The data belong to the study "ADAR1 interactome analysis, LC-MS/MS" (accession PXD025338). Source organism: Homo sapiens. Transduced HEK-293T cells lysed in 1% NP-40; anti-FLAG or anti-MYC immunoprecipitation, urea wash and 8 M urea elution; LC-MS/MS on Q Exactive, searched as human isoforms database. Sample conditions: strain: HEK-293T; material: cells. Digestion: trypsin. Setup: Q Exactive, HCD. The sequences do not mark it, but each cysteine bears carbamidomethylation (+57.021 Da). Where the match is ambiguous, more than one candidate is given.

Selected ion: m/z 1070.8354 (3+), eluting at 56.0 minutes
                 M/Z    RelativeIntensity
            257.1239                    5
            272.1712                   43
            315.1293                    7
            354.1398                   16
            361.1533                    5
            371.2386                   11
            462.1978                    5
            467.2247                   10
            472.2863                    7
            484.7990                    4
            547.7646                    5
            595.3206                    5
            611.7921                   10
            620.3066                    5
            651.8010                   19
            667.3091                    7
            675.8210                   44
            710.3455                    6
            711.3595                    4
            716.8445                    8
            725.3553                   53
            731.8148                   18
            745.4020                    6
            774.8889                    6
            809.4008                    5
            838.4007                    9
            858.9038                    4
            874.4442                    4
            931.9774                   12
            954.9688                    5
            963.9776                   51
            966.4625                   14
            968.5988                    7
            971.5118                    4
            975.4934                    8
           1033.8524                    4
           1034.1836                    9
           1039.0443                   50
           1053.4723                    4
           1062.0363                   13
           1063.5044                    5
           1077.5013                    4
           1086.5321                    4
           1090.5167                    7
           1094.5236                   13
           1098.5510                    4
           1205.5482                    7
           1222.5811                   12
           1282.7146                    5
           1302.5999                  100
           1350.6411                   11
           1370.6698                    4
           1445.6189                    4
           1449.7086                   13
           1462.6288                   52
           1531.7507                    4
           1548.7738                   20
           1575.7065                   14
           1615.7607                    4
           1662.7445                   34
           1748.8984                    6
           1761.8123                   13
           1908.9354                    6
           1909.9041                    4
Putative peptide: [-17.0265]-QNQLKDQQQQQVVSLCPDDTECLTVPR
Posterior probability: 90%
Runners-up: none close
Formula: C132H216N40O49S2; Calculated monoisotopic mass: 3209.5081 Da; Precursor mass error: -7.4 ppm; Cleavages seen: 22 of 26; Protein match: E3 ubiquitin-protein ligase SMURF2 (SMURF2, Q9HAU4); Protein's organism: Homo sapiens
Fragment annotation:
257.1239  int QQ
272.1712  y2
354.1398  b3
361.1533  int SLC
371.2386  y3
467.2247  b4
472.2863  y4
547.7646  b9^2+
595.3206  b5
611.7921  b10^2+
651.8010  y11^2+
667.3091  b11-NH3^2+
675.8210  b11^2+
710.3455  b6
716.8445  b12-NH3^2+
725.3553  b12^2+
731.8148  y12^2+
745.4020  y6
774.8889  b13^2+
809.4008  b14-H2O^2+
838.4007  b7
874.4442  y7
954.9688  b16^2+
966.4625  b8
975.4934  y8
1077.5013  b9-NH3
1090.5167  y9
1094.5236  b9
1205.5482  y10
1222.5811  b10
1302.5999  y11
1350.6411  b11
1445.6189  y12-NH3
1449.7086  b12
1462.6288  y12
1531.7507  b13-NH3
1548.7738  b13
1575.7065  y13
1662.7445  y14
1748.8984  b15
1761.8123  y15
1908.9354  b16